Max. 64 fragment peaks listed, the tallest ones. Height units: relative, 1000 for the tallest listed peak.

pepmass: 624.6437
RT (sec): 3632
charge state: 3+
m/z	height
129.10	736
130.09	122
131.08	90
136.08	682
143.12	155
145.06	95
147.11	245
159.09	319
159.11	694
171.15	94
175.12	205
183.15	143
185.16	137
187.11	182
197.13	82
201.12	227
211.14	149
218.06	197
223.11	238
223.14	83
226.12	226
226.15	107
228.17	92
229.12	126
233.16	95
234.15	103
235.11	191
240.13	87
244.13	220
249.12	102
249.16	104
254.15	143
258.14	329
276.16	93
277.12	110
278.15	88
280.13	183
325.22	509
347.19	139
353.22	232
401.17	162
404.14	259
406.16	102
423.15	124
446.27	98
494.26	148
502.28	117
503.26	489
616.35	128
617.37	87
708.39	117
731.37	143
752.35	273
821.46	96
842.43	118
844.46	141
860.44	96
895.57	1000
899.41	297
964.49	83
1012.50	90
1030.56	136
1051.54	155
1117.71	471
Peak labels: y1 +K (147.11), y2 +E (276.16), y3 +A (347.19), y4 +F (494.26), y6 +EE (752.35), y7 +F (899.41), y8 +L (1012.50), b2 +SV (187.11), b8 (860.44), y1-H2O (129.10), y1-NH3 (130.09), y2-H2O (258.14), b8-H2O (842.43), a2 (159.11), internal-FEE (406.16)
Peptide matches: {"SVSEKDLTLFEEFAEK": "90%"}
Mods: none | Chemical formula: C84H130N18O30 | Mass error: -5.7 ppm

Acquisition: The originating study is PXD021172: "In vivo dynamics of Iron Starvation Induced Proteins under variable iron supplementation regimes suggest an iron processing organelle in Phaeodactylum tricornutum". Sample origin: Phaeodactylum tricornutum. Sample conditions: material: cells. The digest was prepared with trypsin. The instrument was Q Exactive Plus.